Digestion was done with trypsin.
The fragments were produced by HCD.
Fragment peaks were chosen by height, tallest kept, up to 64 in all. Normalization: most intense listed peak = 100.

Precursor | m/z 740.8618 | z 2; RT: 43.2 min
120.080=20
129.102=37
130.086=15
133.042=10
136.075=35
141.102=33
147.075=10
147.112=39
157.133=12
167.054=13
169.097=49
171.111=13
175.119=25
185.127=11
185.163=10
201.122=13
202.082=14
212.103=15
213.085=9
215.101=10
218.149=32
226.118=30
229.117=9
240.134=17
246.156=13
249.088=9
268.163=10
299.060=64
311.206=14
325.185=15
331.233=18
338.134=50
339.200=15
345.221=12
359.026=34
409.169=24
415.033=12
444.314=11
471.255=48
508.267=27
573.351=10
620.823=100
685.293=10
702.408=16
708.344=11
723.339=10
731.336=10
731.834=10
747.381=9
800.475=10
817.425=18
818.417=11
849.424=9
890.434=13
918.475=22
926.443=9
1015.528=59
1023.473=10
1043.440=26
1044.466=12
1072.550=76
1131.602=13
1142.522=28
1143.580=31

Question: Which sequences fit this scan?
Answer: [Gln->pyro-Glu]-QEPAGPTDEEILAK
Match confidence: confident
Lower-ranked matches: nothing close

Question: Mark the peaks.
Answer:
  620.823 y12^2
  1072.550 y10
  1015.528 y9
  338.134 b3
  169.097 internal PA
  147.112 y1
  129.102 y1-H2O
  141.102 internal PA-CO
  218.149 y2
  1143.580 y11
  226.118 internal PAG
  508.267 y9^2
  409.169 b4
  918.475 y8
  331.233 y3
  817.425 y7
  130.086 y1-NH3
  201.122 y2-NH3
  157.133 internal LA-CO
  444.314 y4
  185.127 internal LA
  213.085 a2

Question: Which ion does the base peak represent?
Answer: The m/z 620.823 peak is y12^2, meaning the last 12 residues (PAGPTDEEILAK), charge 2+.

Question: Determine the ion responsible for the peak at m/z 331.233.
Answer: m/z 331.233: y3, the last 3 residues (LAK), charge 1+.